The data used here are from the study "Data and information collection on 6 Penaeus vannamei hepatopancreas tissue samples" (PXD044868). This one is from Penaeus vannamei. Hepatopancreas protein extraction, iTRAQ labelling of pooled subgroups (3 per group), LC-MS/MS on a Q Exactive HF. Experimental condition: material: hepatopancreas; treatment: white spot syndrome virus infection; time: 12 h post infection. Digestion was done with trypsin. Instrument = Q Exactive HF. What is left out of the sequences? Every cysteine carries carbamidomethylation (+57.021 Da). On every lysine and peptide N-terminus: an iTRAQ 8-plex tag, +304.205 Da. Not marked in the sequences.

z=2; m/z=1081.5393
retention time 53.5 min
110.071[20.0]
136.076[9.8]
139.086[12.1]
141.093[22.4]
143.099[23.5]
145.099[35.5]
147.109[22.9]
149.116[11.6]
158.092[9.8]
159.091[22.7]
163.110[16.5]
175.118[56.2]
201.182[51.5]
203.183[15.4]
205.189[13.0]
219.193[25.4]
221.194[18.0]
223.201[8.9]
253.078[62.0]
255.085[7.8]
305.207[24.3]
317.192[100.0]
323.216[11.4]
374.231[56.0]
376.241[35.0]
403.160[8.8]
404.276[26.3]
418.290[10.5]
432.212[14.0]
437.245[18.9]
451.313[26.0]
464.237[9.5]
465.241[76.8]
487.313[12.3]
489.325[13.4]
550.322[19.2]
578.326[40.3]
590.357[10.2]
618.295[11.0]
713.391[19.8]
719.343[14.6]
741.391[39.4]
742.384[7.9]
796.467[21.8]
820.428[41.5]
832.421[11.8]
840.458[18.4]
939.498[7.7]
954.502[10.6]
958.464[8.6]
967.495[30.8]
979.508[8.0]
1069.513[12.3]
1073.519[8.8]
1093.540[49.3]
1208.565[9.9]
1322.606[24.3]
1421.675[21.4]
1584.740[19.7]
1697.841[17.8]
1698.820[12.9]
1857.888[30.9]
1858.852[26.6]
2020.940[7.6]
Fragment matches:
175.118,y1+ +R
317.192,y3+ +AA
432.212,y4+ +D
618.295,y5+ +W
719.343,y6+ +T
832.421,y7+ +L
979.508,y8+ +F
1093.540,y9+ +N
1208.565,y10+ +D
1322.606,y11+ +N
1421.675,y12+ +V
1584.740,y13+ +Y
1697.841,y14+ +L
465.241,b1+ +C
578.326,b2+ +L
741.391,b3+ +Y
840.458,b4+ +V
954.502,b5+ +N
1069.513,b6+ +D
158.092,y1-NH3+
437.245,a1+
713.391,a3+
403.160,internal TWD
136.076,Y immonium
159.091,W immonium
Suggested sequence: CLYVNDNFLTWDAAR
Certainty: 99%
Close rivals: none
Mods: only the fixed ones
Elemental formula: C90[13C]7H144N25[15N]O28S
Precursor mass error: +3.3 ppm
Explained intensity: 44%
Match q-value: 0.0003
Taxon: Penaeus vannamei
Observed mass: 2161.064 Da
Order not fixed by the main ion series: none